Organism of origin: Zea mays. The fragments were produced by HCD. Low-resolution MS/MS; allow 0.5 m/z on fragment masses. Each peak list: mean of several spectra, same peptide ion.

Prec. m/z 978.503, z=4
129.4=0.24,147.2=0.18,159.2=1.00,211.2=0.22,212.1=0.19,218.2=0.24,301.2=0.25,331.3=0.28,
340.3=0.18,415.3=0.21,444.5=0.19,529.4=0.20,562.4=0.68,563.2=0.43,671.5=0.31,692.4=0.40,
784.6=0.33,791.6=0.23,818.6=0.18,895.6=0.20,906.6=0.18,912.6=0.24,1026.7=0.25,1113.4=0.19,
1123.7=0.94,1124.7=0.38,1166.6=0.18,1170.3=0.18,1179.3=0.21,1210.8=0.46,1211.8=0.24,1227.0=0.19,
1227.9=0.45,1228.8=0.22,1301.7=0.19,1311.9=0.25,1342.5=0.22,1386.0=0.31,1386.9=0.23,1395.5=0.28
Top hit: [Acetyl]-SVWNYVVTAHKPTSVSHSC[Carbamidomethyl]VGNFTSPNQLNLIIAK
Assignment confidence: 99%
PTMs: acetylation on the N-terminus and carbamidomethylation on C19 | Elemental formula: C175H272N48O52S | Theoretical neutral mass: 3909.9836 Da | Explained intensity: 73% | Bond coverage: 17 of 34
Ions assigned: y1 (147.2), imm(W) (159.2), b2-H2O (211.2), y2 (218.2), y3 (331.3), b3 (415.3), y4 (444.5), b4 (529.4), y10 2+ (562.4), y6 (671.5), b5 (692.4), y7 (784.6), b6 (791.6), b22 3+ (818.6), y8-NH3 (895.6), y8 (912.6), y9 (1026.7), y10 (1123.7), y10 iso1 (1124.7), y32 3+ (1166.6), b21 2+ (1170.3), y11 (1210.8), y11 iso1 (1211.8), b22 2+ (1227.0), y12 (1311.9), b24-H2O 2+ (1342.5), b25-H2O 2+ (1386.0)